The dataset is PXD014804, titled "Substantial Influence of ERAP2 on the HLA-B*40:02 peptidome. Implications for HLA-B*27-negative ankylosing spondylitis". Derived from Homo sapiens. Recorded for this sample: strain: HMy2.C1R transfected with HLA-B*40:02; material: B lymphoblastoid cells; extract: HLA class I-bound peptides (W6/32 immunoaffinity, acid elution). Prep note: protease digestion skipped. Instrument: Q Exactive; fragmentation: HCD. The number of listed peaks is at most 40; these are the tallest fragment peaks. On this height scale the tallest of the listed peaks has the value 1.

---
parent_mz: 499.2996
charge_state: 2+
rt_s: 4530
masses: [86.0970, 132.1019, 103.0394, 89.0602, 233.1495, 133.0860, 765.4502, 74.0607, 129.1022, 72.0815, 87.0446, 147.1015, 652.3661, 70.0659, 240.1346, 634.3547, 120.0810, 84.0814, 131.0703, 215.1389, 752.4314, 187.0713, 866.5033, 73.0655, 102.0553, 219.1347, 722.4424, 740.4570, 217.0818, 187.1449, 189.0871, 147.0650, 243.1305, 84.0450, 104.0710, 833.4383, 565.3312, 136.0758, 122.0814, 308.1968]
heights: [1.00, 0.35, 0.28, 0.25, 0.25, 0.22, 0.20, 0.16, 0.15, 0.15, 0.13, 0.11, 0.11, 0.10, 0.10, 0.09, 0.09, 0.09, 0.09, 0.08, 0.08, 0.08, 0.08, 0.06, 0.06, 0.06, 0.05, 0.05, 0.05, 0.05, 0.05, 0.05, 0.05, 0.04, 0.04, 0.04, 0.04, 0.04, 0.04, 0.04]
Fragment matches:
y1: 132.1019
y2: 233.1495
y7: 740.4570
b5: 565.3312
b6: 652.3661
b7: 765.4502
b8: 866.5033
y2-H2O: 215.1389
y7-H2O: 722.4424
b2-H2O: 240.1346
b6-H2O: 634.3547
internal PPL: 308.1968
immonium P: 70.0659
immonium T: 74.0607
immonium E-H2O: 84.0450
immonium K-NH3: 84.0814
immonium L/I: 86.0970
immonium E: 102.0553
ID: KEPPLSLTI
Reliability: near certain
Modified residues: none | Calculated mass: 996.5855 Da | Precursor mass error: -0.9 ppm | Backbone bonds with an ion: 5 of 8 | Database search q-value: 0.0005 | Protein: Interleukin enhancer-binding factor 3 (ILF3, Q12906) | Location: 161-169 | Protein's organism: Homo sapiens | Precursor neutral mass: 996.585 Da